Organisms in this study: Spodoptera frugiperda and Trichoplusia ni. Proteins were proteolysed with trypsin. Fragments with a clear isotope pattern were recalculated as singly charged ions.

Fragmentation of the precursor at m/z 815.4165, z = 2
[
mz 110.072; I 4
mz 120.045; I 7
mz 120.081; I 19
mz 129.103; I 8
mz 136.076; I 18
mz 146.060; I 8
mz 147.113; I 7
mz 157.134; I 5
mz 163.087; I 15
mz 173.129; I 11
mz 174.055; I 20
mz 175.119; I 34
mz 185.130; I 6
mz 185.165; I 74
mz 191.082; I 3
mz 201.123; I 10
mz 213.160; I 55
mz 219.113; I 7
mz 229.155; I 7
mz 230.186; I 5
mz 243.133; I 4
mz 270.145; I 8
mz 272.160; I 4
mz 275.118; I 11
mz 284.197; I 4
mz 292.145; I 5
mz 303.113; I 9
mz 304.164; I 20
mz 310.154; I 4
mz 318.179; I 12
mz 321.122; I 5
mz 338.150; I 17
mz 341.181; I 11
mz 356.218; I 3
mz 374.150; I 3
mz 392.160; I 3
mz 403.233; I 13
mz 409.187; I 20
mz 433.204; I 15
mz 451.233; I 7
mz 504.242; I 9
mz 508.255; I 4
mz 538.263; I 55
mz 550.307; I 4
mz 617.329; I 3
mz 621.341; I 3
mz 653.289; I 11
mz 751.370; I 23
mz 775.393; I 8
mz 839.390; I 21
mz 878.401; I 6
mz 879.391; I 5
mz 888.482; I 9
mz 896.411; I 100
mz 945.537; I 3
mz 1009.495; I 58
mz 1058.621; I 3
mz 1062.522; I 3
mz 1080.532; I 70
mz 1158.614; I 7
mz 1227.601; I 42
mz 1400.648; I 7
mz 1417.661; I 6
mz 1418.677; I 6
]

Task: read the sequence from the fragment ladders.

The 2+ precursor ion, m/z 815.4165, has neutral mass 1628.818 Da.

From the C-terminus, the y series, with water plus one proton (19.018) as its origin:
y1 175.119: +156.101 = R
y2 304.164: +129.045 = E
y3 451.233: +147.069 = F
y4 538.263: +87.030 = S
y5 653.289: +115.026 = D
y7 839.390: +186.101 = tentatively S + V, order unknown
y8 896.411: +57.021 = G
y9 1009.495: +113.084 = L/I
y10 1080.532: +71.037 = A
y11 1227.601: +147.069 = F
Taking the last y ion from MH+ leaves 402.22 = an unassigned stretch

Take a proton (1.007) as the start and read the b series from the N-terminus:
b2 213.160: +212.153 = tentatively L/I + V, order unknown
b3 403.233: +190.073 = W(+3.99)
b4 550.307: +147.074 = F
b5 621.341: +71.034 = A

Together the steps give <gap 212.153>W[Trp->Kynurenin]FALG<gap 186.101>DSFER, with each open stretch written as its mass. Leu and Ile weigh the same, so both are written L.

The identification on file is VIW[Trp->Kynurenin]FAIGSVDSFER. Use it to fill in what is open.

The gap of 212.153 is VI, calculated 212.152.
The gap of 186.101 is SV, calculated 186.100.
Its calculated mass is 1628.820 Da, and the precursor gives 1628.818.

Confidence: very likely, 90%
Peak labels: Imm-F 120.081, internal AI-CO 157.134, y1 175.119, internal AI 185.130, a2 185.165, b2 213.160, internal FA 219.113, y2 304.164, internal W[Trp->Kynurenin]F-CO 310.154, internal W[Trp->Kynurenin]F 338.150, b3 403.233, internal W[Trp->Kynurenin]FA 409.187, y3 451.233, y4 538.263, b4 550.307, b5 621.341, y5 653.289, y7 839.390, y8-H2O 878.401, y8-NH3 879.391, y8 896.411, y9 1009.495, y10-H2O 1062.522, y10 1080.532, y11 1227.601, y12-NH3 1400.648